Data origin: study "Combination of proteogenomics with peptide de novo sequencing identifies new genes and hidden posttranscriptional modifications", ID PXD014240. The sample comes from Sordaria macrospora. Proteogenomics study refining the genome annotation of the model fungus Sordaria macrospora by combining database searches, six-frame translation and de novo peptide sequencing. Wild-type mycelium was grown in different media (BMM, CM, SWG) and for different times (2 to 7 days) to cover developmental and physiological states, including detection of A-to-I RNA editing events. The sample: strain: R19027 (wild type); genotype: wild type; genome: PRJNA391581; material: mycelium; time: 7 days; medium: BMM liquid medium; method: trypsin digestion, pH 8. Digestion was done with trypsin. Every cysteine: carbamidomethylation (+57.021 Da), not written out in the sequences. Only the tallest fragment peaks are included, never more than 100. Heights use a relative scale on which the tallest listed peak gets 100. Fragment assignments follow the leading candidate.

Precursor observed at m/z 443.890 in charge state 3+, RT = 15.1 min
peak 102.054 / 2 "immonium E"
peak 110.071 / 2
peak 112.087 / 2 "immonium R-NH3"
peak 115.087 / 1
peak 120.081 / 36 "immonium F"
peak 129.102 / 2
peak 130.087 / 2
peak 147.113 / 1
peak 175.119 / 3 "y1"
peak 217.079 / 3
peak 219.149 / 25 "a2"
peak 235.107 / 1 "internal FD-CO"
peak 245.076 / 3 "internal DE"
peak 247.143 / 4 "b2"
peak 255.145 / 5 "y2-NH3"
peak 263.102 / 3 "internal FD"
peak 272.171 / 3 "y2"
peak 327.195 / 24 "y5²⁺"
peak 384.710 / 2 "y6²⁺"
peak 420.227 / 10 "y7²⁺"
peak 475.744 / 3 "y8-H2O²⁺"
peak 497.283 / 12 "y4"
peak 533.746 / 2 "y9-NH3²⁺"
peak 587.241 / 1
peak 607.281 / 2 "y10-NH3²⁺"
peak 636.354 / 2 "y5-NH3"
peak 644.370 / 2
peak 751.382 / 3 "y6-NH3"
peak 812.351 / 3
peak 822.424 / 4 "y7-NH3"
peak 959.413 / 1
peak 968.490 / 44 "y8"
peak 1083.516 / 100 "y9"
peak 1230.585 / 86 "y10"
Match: VFDEADRPQPR (confidence 0.99)
Calculated monoisotopic mass: 1328.6473 Da; Intensity explained: 95%; Protein match: Aspartate-semialdehyde dehydrogenase (SMACR_01246, A0A8S8ZET6); Position in protein: 296-306; Protein's organism: Sordaria macrospora; Order not fixed by the main ion series: P8-Q9